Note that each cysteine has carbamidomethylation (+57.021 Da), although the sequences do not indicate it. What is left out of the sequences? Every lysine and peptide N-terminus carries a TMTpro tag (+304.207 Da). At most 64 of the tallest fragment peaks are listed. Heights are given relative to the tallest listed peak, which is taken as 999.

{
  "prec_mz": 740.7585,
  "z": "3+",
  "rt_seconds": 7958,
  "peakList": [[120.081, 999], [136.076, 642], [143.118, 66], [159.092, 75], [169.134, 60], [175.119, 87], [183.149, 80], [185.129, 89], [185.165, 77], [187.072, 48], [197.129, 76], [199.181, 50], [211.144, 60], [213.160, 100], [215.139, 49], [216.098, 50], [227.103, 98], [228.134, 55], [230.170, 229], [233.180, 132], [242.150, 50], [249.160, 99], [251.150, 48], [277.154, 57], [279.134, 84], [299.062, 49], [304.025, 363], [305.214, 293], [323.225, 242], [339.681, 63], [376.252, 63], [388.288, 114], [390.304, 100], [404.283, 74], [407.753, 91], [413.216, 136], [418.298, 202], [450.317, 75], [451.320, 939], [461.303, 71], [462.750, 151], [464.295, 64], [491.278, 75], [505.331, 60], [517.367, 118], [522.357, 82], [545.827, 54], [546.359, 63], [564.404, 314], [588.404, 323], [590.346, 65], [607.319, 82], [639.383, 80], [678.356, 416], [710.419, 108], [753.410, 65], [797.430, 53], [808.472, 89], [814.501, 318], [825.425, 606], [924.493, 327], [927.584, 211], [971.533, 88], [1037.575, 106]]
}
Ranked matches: {"GMGGAFVLVLYDEIK": 0.99}
Formula: C91[13C]14H168N18[15N]4O27S
Monoisotopic mass: 2219.2521 Da
Error: +0.7 ppm
Intensity explained: 52%
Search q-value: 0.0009
Neutral mass: 2219.254 Da
Residues the ladder does not order: G1-G4, V9-L10, D12-E13
Annotation:
120.081 F immonium
136.076 Y immonium
185.165 int VL-CO
213.160 int VL
249.160 int LY-CO
277.154 int LY
305.214 intact tag
451.320 y_1
564.404 y_2
607.319 b_4
678.356 b_5
797.430 a_6
808.472 y_4
825.425 b_6
924.493 b_7
971.533 y_5
1037.575 b_8

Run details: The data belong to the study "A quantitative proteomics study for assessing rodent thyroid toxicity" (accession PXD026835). Sample source (organism): Rattus norvegicus. Experimental condition: strain: Wistar (RjHan:WI), male; material: liver; fraction: 1. Protease used: trypsin. Note that the data were acquired on Q Exactive HF with HCD fragmentation.